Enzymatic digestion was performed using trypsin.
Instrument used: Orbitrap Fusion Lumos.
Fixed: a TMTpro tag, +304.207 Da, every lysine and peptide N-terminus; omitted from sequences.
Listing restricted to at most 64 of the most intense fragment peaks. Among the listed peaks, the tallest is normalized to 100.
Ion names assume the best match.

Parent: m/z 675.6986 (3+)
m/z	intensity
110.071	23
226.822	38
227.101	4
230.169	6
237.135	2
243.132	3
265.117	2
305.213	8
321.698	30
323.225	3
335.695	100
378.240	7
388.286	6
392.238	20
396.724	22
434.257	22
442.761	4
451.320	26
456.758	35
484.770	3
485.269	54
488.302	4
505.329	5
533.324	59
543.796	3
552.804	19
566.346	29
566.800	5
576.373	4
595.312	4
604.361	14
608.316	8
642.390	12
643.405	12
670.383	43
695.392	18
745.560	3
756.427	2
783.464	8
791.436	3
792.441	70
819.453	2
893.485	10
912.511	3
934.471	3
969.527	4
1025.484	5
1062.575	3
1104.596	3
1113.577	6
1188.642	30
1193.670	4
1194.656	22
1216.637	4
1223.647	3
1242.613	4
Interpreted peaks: [(451.320, "y1 +K"), (566.346, "y2 +D"), (695.392, "y3 +E"), (792.441, "y4 +P"), (396.724, "y4^2"), (893.485, "y5 +T"), (1113.577, "y7 +GY"), (1242.613, "y8 +E"), (434.257, "b1 +E"), (533.324, "b2 +V"), (670.383, "b3 +H"), (335.695, "b3^2"), (783.464, "b4 +I"), (392.238, "b4^2"), (912.511, "b5 +E"), (456.758, "b5^2"), (969.527, "b6 +G"), (485.269, "b6^2"), (566.800, "b7^2 +Y"), (608.316, "b8-H2O^2"), (505.329, "a2"), (642.390, "a3"), (227.101, "int PE"), (237.135, "int VH"), (243.132, "int IE"), (265.117, "int YT"), (110.071, "H immonium"), (305.213, "cleaved tag")]
Sequence: EVHIEGYTPEDK, 99%
Modifications: only the fixed ones
Monoisotopic mass: 2024.0712 Da
Share of listed intensity explained: 71%
Bond coverage: 11 of 11
Measured neutral mass: 2024.074 Da